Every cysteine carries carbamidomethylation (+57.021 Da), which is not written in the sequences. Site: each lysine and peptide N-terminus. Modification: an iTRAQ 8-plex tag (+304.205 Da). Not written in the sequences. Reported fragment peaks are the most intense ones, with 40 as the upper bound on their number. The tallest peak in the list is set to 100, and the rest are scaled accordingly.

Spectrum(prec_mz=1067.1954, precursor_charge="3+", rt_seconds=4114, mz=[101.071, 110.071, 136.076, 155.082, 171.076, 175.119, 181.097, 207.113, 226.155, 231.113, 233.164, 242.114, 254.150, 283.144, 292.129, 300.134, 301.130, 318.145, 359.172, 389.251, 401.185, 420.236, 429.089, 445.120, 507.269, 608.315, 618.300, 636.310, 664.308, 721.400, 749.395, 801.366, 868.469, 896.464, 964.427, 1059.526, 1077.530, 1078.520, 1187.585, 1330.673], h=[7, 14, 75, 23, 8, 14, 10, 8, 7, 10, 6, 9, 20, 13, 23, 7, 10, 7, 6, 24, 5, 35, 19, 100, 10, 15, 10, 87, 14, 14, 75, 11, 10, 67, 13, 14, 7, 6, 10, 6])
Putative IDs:
  DSEIFYQFTSFLSPGVIYHCDLTR, 0.99
Calculated monoisotopic mass: 3198.5639 Da
Precursor mass error: +0.1 ppm
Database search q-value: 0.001
Neutral mass: 3198.564 Da
Matched peaks:
636.31  b3
749.40  b4
136.08  Y immonium
896.46  b5
420.24  b1
389.25  y3
155.08  PG internal
292.13  YQ internal
254.15  PGV internal
608.32  a3
721.40  a4
664.31  y5
110.07  H immonium
1059.53  b6
175.12  y1
964.43  y7
801.37  y6
301.13  YH internal
507.27  b2
618.30  b3-H2O
1187.59  b7
868.47  a5
242.11  SPG internal
101.07  Q immonium
401.19  y6(2+)

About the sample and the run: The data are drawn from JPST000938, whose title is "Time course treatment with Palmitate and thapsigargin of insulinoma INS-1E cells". Taxon: Rattus rattus. The sample was digested using trypsin. Note that the data were acquired on LTQ Orbitrap Velos with HCD fragmentation.